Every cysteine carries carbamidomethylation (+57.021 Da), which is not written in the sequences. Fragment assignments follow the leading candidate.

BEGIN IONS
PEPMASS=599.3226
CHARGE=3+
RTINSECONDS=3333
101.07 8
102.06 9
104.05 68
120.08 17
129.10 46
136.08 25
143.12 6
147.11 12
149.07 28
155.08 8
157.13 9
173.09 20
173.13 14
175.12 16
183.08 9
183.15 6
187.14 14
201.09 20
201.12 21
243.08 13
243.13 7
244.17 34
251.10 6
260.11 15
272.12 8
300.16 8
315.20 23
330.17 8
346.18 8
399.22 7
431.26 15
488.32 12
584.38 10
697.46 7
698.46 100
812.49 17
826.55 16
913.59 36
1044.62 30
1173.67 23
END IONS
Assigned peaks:
mz,ion
175.12,y1 +R
488.32,y4 +SLI
698.46,y6 +PI
826.55,y7 +K
913.59,y8 +S
1044.62,y9 +M
1173.67,y10 +E
260.11,b2 +MQ
584.38,y5-NH3
243.08,b2-NH3
173.13,internal SL-CO
201.12,internal SL
243.13,internal LE
251.10,internal YS
330.17,internal SLE
101.07,immonium Q
102.06,immonium E
104.05,immonium M
136.08,immonium Y
Candidate: MQYSLEMSKPISLIR
Match confidence: very high
Close rivals: none found
Chemical formula: C79H134N20O23S2
Monoisotopic mass: 1794.9372 Da
Error: +4.9 ppm
Bonds covered: 8 of 14
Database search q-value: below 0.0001
Order not shown by the fragments: M1-Q2, Y3-L5, P10-I11, S12-I14
Likely interfering peptide: EAALDLGLVAPK, charge 2, m/z 598.85; its peaks: y1 147.11, b2 201.09, y2 244.17, b3 272.12, y3 315.20, y7 697.46, y8 812.49

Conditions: Sample conditions: material: cell pellet. Enzyme: trypsin. What were the spectra measured on? Q Exactive.